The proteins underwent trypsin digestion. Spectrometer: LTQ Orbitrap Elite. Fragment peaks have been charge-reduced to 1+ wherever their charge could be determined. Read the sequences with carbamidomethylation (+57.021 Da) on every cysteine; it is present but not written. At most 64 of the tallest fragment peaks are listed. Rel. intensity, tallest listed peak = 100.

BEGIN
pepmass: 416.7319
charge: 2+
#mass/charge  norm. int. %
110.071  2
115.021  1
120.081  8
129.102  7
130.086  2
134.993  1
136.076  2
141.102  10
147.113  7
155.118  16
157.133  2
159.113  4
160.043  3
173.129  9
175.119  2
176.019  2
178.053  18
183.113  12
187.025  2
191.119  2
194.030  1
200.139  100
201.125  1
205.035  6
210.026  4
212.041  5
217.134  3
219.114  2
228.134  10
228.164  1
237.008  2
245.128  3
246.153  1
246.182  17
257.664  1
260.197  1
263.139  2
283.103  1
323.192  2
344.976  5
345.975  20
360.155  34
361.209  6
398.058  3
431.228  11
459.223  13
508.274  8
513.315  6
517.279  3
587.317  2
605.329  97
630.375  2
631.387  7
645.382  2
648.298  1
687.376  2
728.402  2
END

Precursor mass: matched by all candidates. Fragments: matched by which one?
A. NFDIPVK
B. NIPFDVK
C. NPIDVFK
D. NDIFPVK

B, peptide NIPFDVK. Match counts for b and y ions: 2 for A, 6 for B, 2 for C and 2 for D.

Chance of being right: 98%
What each peak is:
| m/z | ion |
|---|---|
| 147.113 | y1+ |
| 246.182 | y2+ |
| 361.209 | y3+ |
| 508.274 | y4+ |
| 605.329 | y5+ |
| 228.134 | b2+ |
| 129.102 | y1-H2O+ |
| 130.086 | y1-NH3+ |
| 587.317 | y5-H2O+ |
| 200.139 | a2+ |
| 217.134 | internal-PF-CO |
| 245.128 | internal-PF |
| 360.155 | internal-PFD |
| 459.223 | internal-PFDV |
| 120.081 | imm(F) |